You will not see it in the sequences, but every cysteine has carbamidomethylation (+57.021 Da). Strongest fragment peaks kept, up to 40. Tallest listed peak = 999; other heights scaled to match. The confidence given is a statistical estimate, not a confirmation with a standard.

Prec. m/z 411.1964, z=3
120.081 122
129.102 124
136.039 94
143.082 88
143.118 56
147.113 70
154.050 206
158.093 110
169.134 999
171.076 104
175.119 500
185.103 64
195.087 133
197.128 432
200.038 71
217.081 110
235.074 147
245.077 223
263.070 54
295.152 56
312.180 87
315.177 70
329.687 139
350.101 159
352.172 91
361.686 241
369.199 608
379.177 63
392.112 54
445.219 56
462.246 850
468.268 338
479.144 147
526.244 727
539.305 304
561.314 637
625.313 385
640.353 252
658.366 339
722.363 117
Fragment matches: 158.093 is y1-NH3, 171.076 is b2-CH4SO, 175.119 is y1, 185.103 is y3^2, 235.074 is b2, 295.152 is y2-NH3, 312.180 is y2, 350.101 is b3, 352.172 is y3-NH3, 369.199 is y3, 392.112 is int M(ox)DE, 468.268 is y4, 479.144 is b4, 539.305 is y5, 640.353 is y6
Candidate sequences: {"SM(ox)DEITAVGHR": "secure"}
PTMs: oxidation on M2; Molecular formula: C49H82N16O19S; Calculated mass: 1230.5663 Da; Precursor error: +0.9 ppm; Matched intensity: 32%; Cleavages seen: 9 of 10; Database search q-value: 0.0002; From protein: Acetate kinase (ackA, Q73P66); Location: 81-91; Measured neutral mass: 1230.567 Da; Residues the ladder does not order: S1-M2

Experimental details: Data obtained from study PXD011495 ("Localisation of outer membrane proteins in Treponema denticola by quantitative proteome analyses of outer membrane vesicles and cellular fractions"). Organism: Treponema denticola ATCC 35405. Recorded for this sample: strain: ATCC 35405. Digestion was done with trypsin. The mass spectrometer used for acquisition was Q Exactive.